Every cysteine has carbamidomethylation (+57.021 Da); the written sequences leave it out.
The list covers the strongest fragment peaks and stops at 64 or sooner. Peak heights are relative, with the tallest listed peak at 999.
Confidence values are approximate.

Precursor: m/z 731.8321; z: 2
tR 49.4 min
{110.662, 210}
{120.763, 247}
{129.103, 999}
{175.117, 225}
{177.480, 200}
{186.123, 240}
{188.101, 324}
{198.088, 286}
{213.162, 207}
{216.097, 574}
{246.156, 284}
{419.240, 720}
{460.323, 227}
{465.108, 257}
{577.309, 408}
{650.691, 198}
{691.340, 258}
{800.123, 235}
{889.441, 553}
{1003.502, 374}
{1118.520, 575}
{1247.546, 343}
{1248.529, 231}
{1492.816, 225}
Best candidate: NTEDGGPTNGTPFR
Estimated confidence: 99%
Modified residues: none; Theoretical neutral mass: 1461.6484 Da; Mass error: +0.8 ppm; Share of listed intensity explained: 55%; Protein's organism: Bacillus atrophaeus; Precursor neutral mass: 1461.650 Da
Assignments: [(175.117, "y1"), (188.101, "a2"), (198.088, "b2-H2O"), (216.097, "b2"), (419.240, "y3"), (577.309, "y5"), (691.340, "y6"), (889.441, "y8"), (1003.502, "y10"), (1118.520, "y11"), (1247.546, "y12")]

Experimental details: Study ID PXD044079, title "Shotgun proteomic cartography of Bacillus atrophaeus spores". The sample material stems from Bacillus atrophaeus ATCC 9372. Recorded for this sample: strain: ATCC 9372; material: spores; extract: SDS-PAGE single band, trypsin digest. The peptides result from digestion with trypsin. Tandem mass spectra were obtained on Q Exactive HF.